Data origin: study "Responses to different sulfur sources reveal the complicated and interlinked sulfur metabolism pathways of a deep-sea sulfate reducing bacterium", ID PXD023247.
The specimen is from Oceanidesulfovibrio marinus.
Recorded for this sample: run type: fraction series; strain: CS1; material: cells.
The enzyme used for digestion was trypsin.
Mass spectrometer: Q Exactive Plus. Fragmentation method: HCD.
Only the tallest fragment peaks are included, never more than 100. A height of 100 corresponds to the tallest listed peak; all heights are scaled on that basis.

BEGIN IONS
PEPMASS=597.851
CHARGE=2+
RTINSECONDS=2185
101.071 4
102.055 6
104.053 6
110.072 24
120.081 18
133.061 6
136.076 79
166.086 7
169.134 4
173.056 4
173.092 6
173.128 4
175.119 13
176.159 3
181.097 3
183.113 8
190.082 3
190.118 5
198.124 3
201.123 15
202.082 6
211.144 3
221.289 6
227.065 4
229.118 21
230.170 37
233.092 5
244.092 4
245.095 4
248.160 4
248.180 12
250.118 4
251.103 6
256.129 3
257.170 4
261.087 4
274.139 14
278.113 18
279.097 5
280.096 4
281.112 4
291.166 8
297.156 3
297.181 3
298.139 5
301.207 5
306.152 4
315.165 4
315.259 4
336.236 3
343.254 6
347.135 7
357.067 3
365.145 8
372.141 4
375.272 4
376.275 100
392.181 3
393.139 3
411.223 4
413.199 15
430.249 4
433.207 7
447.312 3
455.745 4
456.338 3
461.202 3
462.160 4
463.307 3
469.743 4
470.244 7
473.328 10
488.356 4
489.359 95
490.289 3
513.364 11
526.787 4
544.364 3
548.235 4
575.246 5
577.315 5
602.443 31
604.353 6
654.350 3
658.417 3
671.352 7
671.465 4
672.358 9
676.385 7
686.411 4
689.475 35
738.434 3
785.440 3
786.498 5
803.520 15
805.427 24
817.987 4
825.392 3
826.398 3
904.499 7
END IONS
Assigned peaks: 376.28 -> y1 +K(tmt); 489.36 -> y2 +L; 602.44 -> y3 +L; 689.48 -> y4 +S; 803.52 -> y5 +N; 229.12 -> b2 +LD; 392.18 -> b3 +Y; 671.47 -> y4-H2O; 336.24 -> y4-H2O 2+; 786.50 -> y5-NH3; 575.25 -> b5-H2O; 201.12 -> a2; 202.08 -> int NS; 250.12 -> int YN-CO; 251.10 -> int DY-CO; 278.11 -> int YN; 279.10 -> int DY; 297.16 -> int NSL-H2O; 315.17 -> int NSL; 347.14 -> int YNS-H2O; 365.15 -> int YNS; 393.14 -> int DYN; 136.08 -> imm Y; 230.17 -> tag ion
What it could be: {"LDYNSLLK(tmt)": 0.99}
PTMs: a TMT 6/10/11-plex tag on K8; Share of listed intensity explained: 54%; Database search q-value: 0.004; Neutral mass: 1193.687 Da